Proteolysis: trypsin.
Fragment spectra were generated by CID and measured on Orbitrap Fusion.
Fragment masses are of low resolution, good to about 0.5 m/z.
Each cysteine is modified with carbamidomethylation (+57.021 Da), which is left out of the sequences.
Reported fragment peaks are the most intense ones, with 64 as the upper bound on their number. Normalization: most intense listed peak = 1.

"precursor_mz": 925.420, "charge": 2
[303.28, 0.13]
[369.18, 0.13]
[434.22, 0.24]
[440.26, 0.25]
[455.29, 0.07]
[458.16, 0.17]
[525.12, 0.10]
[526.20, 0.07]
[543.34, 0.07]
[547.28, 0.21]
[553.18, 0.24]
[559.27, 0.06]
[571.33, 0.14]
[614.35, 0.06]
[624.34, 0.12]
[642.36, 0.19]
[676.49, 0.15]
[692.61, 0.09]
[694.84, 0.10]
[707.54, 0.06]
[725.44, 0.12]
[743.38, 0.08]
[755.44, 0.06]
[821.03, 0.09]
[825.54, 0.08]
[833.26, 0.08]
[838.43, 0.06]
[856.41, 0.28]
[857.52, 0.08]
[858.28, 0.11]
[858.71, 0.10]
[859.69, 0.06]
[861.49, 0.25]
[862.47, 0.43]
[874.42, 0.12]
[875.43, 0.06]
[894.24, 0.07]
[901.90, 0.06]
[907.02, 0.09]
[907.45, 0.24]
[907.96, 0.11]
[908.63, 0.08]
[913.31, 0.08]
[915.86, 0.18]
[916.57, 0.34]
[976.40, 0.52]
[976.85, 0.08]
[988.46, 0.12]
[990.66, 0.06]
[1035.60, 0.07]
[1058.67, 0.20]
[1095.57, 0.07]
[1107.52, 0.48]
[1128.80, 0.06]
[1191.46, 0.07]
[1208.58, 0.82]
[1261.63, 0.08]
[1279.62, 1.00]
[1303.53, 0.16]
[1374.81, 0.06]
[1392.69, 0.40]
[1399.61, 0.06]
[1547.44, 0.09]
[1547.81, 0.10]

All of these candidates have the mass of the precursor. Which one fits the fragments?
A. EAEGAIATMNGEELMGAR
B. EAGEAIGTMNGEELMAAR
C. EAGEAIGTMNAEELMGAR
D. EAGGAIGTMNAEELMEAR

A fits best. Tally of matched b and y ions: 19 for A, 6 for B, 12 for C and 2 for D.

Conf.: confident, 99%
Fragment assignments: 303.28 (y3), 369.18 (b4-H2O), 434.22 (y4), 440.26 (b5-H2O), 458.16 (b5), 543.34 (a6), 547.28 (y5), 553.18 (b6-H2O), 571.33 (b6), 614.35 (a7), 624.34 (b7-H2O), 642.36 (b7), 676.49 (y6), 725.44 (b8-H2O), 743.38 (b8), 825.54 (y16^2), 856.41 (b9-H2O), 857.52 (b9-H2O isotope), 862.47 (y8), 874.42 (b9), 875.43 (b9 isotope), 916.57 (parent-H2O^2), 976.40 (y9), 988.46 (b10), 1107.52 (y10), 1191.46 (y11-NH3), 1208.58 (y11), 1261.63 (y12-H2O), 1279.62 (y12), 1303.53 (b13), 1374.81 (y13-H2O), 1392.69 (y13), 1399.61 (b14-NH3), 1547.81 (b15)